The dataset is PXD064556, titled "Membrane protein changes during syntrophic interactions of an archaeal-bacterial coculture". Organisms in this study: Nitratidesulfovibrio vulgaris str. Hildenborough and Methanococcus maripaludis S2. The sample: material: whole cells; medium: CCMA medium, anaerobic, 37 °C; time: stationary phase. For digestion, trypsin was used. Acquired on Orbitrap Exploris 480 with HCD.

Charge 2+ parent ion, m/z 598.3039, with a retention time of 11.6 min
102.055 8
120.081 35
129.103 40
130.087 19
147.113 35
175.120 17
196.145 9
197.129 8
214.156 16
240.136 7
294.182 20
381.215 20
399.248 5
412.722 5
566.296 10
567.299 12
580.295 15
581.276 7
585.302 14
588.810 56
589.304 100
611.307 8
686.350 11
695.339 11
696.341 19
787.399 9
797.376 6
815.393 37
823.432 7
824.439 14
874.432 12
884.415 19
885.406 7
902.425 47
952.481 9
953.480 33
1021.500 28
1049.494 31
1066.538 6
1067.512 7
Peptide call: RLEGETESFK, very high, 99%
Modified residues: none
Formula: C51H82N14O19
Error: +4.3 ppm
Residues the ladder does not order: R1-E3, G4-E5
Fragment assignments:
imm E	102.055
imm F	120.081
y1-H2O+	129.103
y1-NH3+	130.087
y1+	147.113
y2+	294.182
y3+	381.215
b5+	585.302
precursor-H2O++	589.304
y5+	611.307
b6+	686.350
a7+	787.399
y7+	797.376
b7+	815.393
a8+	874.432
b8-H2O+	884.415
b8-NH3+	885.406
b8+	902.425
a9+	1021.500
b9+	1049.494